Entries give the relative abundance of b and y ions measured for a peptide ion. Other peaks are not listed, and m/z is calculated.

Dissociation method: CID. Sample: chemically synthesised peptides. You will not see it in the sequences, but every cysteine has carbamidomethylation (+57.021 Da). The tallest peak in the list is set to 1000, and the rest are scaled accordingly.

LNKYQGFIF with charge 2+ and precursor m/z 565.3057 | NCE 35
166.086 | 130 [y1]
228.134 | 150 [b2]
279.170 | 470 [y2]
356.229 | 120 [b3]
426.239 | 140 [y3]
451.742 | 110 [y7²⁺]
483.260 | 1000 [y4]
508.764 | 20 [y8²⁺]
519.293 | 160 [b4]
611.319 | 120 [y5]
647.351 | 780 [b5]
704.373 | 90 [b6]
774.382 | 170 [y6]
851.441 | 740 [b7]
902.477 | 480 [y7]
964.525 | 650 [b8]
1016.520 | 110 [y8]

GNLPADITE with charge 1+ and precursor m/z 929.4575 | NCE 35
285.156 | 10 [b3]
453.246 | 20 [b5]
568.273 | 70 [b6]
645.309 | 760 [y6]
681.357 | 1000 [b7]
758.393 | 140 [y7]
782.404 | 340 [b8]

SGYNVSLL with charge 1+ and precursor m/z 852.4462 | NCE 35
332.218 | 24 [y3]
422.167 | 48 [b4]
431.286 | 24 [y4]
521.235 | 381 [b5]
545.329 | 48 [y5]
608.267 | 179 [b6]
708.393 | 24 [y6]
721.352 | 1000 [b7]

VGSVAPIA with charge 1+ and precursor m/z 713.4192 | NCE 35
244.129 | 20 [b3]
300.192 | 1000 [y3]
343.198 | 10 [b4]
371.229 | 260 [y4]
414.235 | 360 [b5]
470.297 | 40 [y5]
511.287 | 60 [b6]
557.329 | 20 [y6]
614.351 | 20 [y7]
624.372 | 610 [b7]

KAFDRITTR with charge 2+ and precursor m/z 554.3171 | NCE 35
175.119 | 246 [y1]
200.139 | 53 [b2]
276.167 | 88 [y2]
323.703 | 912 [y5²⁺]
347.208 | 70 [b3]
377.214 | 175 [y3]
381.217 | 53 [y6²⁺]
454.751 | 193 [y7²⁺]
462.235 | 772 [b4]
467.261 | 35 [b8²⁺]
490.298 | 1000 [y4]
618.336 | 140 [b5]
646.399 | 737 [y5]
731.420 | 53 [b6]
761.426 | 18 [y6]
832.468 | 53 [b7]
933.515 | 175 [b8]
979.532 | 35 [y8]

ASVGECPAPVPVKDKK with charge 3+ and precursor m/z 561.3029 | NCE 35
195.621 | 10 [y3²⁺]
258.145 | 30 [b3]
275.208 | 90 [y2]
315.166 | 20 [b4]
357.729 | 60 [y6²⁺]
444.209 | 50 [b5]
455.790 | 40 [y8²⁺]
491.308 | 20 [y9²⁺]
518.330 | 10 [y4]
539.835 | 310 [y10²⁺]
604.240 | 30 [b6]
619.850 | 200 [y11²⁺]
684.371 | 190 [y12²⁺]
701.292 | 10 [b7]
704.350 | 220 [b14²⁺]
712.882 | 1000 [y13²⁺]
714.451 | 80 [y6]
762.416 | 530 [y14²⁺]
768.398 | 50 [b15²⁺]
772.329 | 20 [b8]
805.932 | 60 [y15²⁺]
910.572 | 40 [y8]
968.451 | 30 [b10]

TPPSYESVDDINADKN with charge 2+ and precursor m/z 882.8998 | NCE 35
261.156 | 30 [y2]
296.160 | 10 [b3]
376.183 | 50 [y3]
383.193 | 20 [b4]
447.220 | 60 [y4]
502.238 | 10 [y9²⁺]
546.256 | 80 [b5]
561.263 | 180 [y5]
674.347 | 180 [y6]
675.298 | 190 [b6]
691.807 | 10 [y12²⁺]
735.323 | 20 [y13²⁺]
762.330 | 40 [b7]
783.850 | 760 [y14²⁺]
789.374 | 220 [y7]
816.873 | 70 [b15²⁺]
832.376 | 1000 [y15²⁺]
861.399 | 210 [b8]
904.401 | 240 [y8]
976.426 | 140 [b9]
1003.469 | 110 [y9]
1090.501 | 400 [y10]
1091.453 | 310 [b10]
1204.537 | 170 [b11]
1219.544 | 240 [y11]
1318.580 | 50 [b12]
1382.607 | 120 [y12]
1389.617 | 80 [b13]
1469.639 | 120 [y13]
1504.644 | 140 [b14]
1566.692 | 580 [y14]

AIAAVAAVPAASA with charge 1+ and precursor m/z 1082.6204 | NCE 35
416.214 | 30 [y5]
426.271 | 30 [b5]
497.308 | 80 [b6]
515.282 | 20 [y6]
568.345 | 360 [b7]
586.320 | 20 [y7]
657.357 | 20 [y8]
667.414 | 1000 [b8]
764.466 | 20 [b9]
835.504 | 60 [b10]
898.499 | 10 [y11]
906.541 | 240 [b11]
993.573 | 370 [b12]
1011.583 | 40 [y12]

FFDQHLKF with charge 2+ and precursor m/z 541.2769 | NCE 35
166.086 | 120 [y1]
294.181 | 250 [y2]
295.144 | 300 [b2]
336.695 | 20 [y5²⁺]
338.148 | 10 [b5²⁺]
394.208 | 120 [y6²⁺]
407.265 | 130 [y3]
410.171 | 170 [b3]
458.737 | 1000 [b7²⁺]
467.743 | 400 [y7²⁺]
672.383 | 110 [y5]
675.289 | 140 [b5]
787.410 | 530 [y6]
788.373 | 580 [b6]
916.468 | 200 [b7]
934.478 | 110 [y7]

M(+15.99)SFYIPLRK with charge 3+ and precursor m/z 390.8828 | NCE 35
235.075 | 57 [b2]
257.179 | 886 [y4²⁺]
313.721 | 143 [y5²⁺]
382.143 | 86 [b3]
395.253 | 229 [y6²⁺]
416.298 | 57 [y3]
468.787 | 400 [y7²⁺]
512.303 | 457 [y8²⁺]
513.351 | 1000 [y4]
545.206 | 314 [b4]
658.291 | 57 [b5]

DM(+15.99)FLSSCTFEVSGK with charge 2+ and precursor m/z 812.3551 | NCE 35
263.070 | 120 [b2]
291.166 | 150 [y3]
390.235 | 100 [y4]
410.138 | 370 [b3]
507.732 | 20 [y9²⁺]
519.277 | 100 [y5]
523.222 | 240 [b4]
607.790 | 20 [y11²⁺]
610.254 | 130 [b5]
666.346 | 110 [y6]
681.324 | 120 [y12²⁺]
697.286 | 50 [b6]
754.842 | 50 [y13²⁺]
767.393 | 120 [y7]
857.317 | 30 [b7]
927.424 | 150 [y8]
958.365 | 40 [b8]
1014.456 | 390 [y9]
1101.488 | 1000 [y10]
1105.433 | 30 [b9]
1214.572 | 210 [y11]
1234.475 | 100 [b10]
1333.544 | 200 [b11]
1361.641 | 210 [y12]
1420.576 | 50 [b12]
1477.597 | 60 [b13]